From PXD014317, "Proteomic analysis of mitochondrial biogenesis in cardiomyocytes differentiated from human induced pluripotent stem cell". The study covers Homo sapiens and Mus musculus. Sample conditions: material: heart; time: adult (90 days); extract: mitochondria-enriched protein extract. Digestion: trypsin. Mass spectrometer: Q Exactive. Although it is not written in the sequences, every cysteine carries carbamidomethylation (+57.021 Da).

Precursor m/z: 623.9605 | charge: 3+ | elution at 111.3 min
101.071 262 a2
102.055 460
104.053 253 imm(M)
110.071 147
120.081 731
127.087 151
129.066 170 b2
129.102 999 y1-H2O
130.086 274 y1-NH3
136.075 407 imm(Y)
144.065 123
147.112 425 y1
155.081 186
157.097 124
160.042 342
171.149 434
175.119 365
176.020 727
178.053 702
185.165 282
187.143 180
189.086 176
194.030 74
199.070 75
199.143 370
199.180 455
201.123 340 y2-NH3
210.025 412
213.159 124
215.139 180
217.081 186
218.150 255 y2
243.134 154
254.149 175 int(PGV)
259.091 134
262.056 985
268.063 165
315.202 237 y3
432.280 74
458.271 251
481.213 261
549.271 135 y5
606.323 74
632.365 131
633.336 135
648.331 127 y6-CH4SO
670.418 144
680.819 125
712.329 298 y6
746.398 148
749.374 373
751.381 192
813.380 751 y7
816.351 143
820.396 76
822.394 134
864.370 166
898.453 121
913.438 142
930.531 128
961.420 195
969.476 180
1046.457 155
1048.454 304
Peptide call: GAPGVSVDM(+15.99)NITYM(+15.99)SPAK, probability 0.90
Modified residues: oxidation on M9 and oxidation on M14 | Elemental formula: C79H128N20O28S2 | Error: -2.8 ppm | Matched intensity: 30% | Bond coverage: 7 of 17 | Neutral mass: 1868.860 Da